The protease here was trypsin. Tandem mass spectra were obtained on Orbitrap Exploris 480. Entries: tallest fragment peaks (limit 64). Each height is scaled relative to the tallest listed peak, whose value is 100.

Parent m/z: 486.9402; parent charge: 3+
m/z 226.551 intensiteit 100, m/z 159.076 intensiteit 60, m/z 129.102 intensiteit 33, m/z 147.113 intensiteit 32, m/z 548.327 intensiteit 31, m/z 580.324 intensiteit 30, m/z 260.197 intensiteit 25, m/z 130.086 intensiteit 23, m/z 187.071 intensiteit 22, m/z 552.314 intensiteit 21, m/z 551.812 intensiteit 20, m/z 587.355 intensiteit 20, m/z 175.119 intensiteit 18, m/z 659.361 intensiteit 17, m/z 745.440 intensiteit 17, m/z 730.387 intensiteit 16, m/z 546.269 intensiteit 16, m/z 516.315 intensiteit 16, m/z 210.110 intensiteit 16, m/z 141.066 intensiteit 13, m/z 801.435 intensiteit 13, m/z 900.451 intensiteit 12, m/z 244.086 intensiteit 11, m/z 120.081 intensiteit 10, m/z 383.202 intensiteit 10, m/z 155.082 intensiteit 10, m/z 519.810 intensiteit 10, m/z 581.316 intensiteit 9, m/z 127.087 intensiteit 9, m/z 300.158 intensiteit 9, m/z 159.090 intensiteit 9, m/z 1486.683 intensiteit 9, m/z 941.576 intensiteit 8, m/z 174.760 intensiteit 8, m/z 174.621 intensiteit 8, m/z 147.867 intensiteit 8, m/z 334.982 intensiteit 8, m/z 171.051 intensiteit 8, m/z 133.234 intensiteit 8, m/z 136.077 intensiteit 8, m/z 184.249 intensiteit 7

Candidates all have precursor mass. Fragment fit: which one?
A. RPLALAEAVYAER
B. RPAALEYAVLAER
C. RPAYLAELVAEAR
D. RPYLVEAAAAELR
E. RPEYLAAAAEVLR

The answer is RPEYLAAAAEVLR, option E.

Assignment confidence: confident
Annotation: {"Y immonium": 136.077, "y1": 175.119, "b3": 383.202, "y4": 516.315, "b4": 546.269, "y5": 587.355, "b5": 659.361, "b6": 730.387, "b7": 801.435}